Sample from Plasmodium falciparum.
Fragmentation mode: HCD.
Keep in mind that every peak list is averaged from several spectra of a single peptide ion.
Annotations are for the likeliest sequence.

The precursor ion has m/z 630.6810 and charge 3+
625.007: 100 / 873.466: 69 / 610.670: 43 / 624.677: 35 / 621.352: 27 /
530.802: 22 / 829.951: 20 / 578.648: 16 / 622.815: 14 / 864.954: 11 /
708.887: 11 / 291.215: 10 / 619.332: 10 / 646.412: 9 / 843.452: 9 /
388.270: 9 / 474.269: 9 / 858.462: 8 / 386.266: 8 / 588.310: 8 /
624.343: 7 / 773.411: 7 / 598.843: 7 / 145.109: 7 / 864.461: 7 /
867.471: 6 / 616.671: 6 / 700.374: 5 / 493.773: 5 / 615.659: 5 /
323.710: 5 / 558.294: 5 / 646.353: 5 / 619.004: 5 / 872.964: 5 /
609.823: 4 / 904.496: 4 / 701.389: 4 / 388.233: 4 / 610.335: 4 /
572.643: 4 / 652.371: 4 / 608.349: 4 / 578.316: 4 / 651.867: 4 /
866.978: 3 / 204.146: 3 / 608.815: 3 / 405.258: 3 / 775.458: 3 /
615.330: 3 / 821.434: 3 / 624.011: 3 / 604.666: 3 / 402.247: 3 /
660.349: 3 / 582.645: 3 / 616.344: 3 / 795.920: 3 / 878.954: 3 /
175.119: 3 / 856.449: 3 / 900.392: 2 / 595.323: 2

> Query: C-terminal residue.
Residue: arginine (R).

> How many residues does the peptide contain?
13 residues long.

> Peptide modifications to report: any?
Yes, the peptide bears an iTRAQ 4-plex tag on the N-terminus and an iTRAQ 4-plex tag on K12.

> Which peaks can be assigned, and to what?
175.119 (y1); 646.412 (y4); 323.710 (y4^2+); 775.458 (y5); 388.233 (y5^2+); 904.496 (y6); 530.802 (y7^2+); 595.323 (y8^2+); 651.867 (y9^2+); 708.887 (y10^2+); 773.411 (y11^2+); 829.951 (y12^2+); 474.269 (b3); 588.310 (b4); 701.389 (b5); 493.773 (b7^2+); 558.294 (b8^2+); 622.815 (b9^2+); 858.462 (b12^2+); 700.374 (y10-NH3^2+); 821.434 (y12-NH3^2+); 204.146 (a1); 624.677 (precursor-H2O^3+); 625.007 (precursor-NH3^3+); 145.109 (tag ion); 652.371 (y9^2+ 13C)

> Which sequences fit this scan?
(+144.10)-SIENLEREEAQK(+144.10)R (99%)

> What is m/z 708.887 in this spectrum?
m/z 708.887 is labelled y10^2+, which refers to the last 10 residues (NLEREEAQKR), charge 2+.

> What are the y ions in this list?
y1, y4, y5, y6, y7, y8, y9, y10, y11 and y12.

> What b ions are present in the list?
b3, b4, b5, b7, b8, b9 and b12.